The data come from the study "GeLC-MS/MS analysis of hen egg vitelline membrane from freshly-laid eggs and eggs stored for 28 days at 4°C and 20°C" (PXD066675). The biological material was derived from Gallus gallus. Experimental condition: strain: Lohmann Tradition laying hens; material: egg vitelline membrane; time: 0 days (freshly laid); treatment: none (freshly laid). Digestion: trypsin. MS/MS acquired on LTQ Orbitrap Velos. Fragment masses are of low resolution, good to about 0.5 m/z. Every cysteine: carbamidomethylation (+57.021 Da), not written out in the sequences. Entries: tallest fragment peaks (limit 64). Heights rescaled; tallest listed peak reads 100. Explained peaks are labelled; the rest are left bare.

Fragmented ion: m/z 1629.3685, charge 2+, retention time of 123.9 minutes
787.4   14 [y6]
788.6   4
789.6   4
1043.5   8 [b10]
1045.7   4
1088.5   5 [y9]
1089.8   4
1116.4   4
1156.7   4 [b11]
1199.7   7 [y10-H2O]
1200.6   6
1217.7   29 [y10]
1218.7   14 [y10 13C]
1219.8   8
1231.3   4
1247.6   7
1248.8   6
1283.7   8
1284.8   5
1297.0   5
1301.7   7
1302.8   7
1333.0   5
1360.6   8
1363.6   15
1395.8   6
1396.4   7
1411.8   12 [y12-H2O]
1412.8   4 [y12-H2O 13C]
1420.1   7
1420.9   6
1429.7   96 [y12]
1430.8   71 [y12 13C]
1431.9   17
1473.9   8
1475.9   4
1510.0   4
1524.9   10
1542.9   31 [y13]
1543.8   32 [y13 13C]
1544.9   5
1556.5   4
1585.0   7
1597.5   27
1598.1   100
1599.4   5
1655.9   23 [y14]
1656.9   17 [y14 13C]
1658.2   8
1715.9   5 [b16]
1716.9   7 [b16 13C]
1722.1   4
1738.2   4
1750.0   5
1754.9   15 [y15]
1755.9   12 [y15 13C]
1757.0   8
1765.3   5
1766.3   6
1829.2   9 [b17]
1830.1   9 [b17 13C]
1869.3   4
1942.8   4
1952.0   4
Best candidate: ILELPFASGDLSM[Oxidation]LVLLPDEVSDLERIEK (90%)
Modifications: oxidation on M13; Error: +2.2 ppm; Share of listed intensity explained: 53%; Cleavages seen: 9 of 28; Residues whose order the peaks leave open: I1-D10, S12-L14, P18-D19, V21-D23, L24-K29